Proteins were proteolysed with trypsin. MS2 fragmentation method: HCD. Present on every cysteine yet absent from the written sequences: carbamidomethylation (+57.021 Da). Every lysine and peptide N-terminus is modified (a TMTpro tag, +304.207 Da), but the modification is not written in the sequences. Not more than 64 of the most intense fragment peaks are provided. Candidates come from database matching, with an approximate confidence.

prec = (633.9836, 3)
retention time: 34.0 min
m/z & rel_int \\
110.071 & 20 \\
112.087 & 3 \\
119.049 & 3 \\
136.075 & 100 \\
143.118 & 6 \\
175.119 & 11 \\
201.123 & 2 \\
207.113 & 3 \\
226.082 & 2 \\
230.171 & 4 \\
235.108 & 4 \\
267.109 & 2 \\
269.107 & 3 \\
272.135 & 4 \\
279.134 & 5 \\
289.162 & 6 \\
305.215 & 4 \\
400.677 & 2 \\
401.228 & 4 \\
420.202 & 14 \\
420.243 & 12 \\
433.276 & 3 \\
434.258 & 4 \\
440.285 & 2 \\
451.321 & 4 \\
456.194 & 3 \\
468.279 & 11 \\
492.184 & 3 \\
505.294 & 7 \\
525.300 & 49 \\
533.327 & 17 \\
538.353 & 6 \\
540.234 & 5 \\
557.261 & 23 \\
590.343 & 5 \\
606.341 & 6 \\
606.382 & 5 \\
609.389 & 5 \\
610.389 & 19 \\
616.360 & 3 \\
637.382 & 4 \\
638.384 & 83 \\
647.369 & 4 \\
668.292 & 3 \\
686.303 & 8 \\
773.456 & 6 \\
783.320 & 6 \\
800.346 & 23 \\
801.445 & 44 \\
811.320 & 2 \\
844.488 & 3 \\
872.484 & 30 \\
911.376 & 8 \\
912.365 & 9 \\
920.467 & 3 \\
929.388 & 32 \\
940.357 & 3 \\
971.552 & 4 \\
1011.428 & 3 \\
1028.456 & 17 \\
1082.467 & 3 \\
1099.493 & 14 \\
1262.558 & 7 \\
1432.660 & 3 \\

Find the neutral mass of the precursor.
Mass (neutral) 1898.929 Da, computed as (m/z − 1.00728) × 3.

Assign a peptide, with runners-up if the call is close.
YGIYAVENEHMNR
Chance of being right: 99%

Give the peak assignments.
110.071 -> immonium H; 112.087 -> immonium R-NH3; 136.075 -> immonium Y; 175.119 -> y1; 207.113 -> int(YA-CO); 235.108 -> int(YA); 267.109 -> int(EH); 269.107 -> int(HM); 272.135 -> y2-NH3; 279.134 -> y4^2; 289.162 -> y2; 305.215 -> tag ion; 400.677 -> y6^2; 420.202 -> y3; 440.285 -> a1; 456.194 -> y7-H2O^2; 468.279 -> b1; 525.300 -> b2; 540.234 -> y4-NH3; 557.261 -> y4; 610.389 -> a3; 638.384 -> b3; 668.292 -> y5-H2O; 686.303 -> y5; 773.456 -> a4; 783.320 -> y6-NH3; 800.346 -> y6; 801.445 -> b4; 844.488 -> a5; 872.484 -> b5; 911.376 -> y7-H2O; 912.365 -> y7-NH3; 929.388 -> y7; 971.552 -> b6; 1011.428 -> y8-NH3; 1028.456 -> y8; 1082.467 -> y9-NH3; 1099.493 -> y9; 1262.558 -> y10; 1432.660 -> y12

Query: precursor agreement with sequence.
The m/z should be 633.9829 in theory, so the error is +1.1 ppm.

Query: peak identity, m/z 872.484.
The peak at m/z 872.484 is assigned to b5, which represents the first 5 residues (YGIYA), charge 1+.